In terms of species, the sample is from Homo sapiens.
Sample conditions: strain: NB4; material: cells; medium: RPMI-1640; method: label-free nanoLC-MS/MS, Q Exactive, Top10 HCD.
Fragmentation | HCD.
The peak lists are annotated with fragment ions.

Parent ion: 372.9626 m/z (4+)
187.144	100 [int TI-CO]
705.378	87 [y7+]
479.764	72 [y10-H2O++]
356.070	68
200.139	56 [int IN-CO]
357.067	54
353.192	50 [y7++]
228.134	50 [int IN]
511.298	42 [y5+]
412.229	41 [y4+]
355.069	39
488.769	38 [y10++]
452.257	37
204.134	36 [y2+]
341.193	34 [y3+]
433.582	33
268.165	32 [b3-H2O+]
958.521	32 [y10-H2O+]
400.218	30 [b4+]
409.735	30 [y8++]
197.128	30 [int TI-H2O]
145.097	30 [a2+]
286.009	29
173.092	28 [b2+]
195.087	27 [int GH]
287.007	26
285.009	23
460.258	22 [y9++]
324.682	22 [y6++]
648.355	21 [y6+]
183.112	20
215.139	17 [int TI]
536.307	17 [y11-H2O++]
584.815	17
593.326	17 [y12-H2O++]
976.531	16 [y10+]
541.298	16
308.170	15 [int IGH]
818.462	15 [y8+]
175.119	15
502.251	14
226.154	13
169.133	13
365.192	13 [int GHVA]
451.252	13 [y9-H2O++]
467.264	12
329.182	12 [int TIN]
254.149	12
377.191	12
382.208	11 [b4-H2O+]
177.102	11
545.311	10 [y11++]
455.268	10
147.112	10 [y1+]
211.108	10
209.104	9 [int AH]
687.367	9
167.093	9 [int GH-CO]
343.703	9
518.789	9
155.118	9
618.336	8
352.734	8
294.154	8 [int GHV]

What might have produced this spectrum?
- ATINIGTIGHVAHGK (prob. 0.99)

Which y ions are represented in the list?
y1, y2, y3, y4, y5, y6, y7, y8, y9, y10 and y11.

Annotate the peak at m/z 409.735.
The peak at m/z 409.735 is assigned to y8++, which represents the last 8 residues (IGHVAHGK), charge 2+.

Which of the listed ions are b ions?
b2 and b4.

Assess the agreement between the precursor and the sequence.
Calculated m/z: 372.9625; error: +0.3 ppm.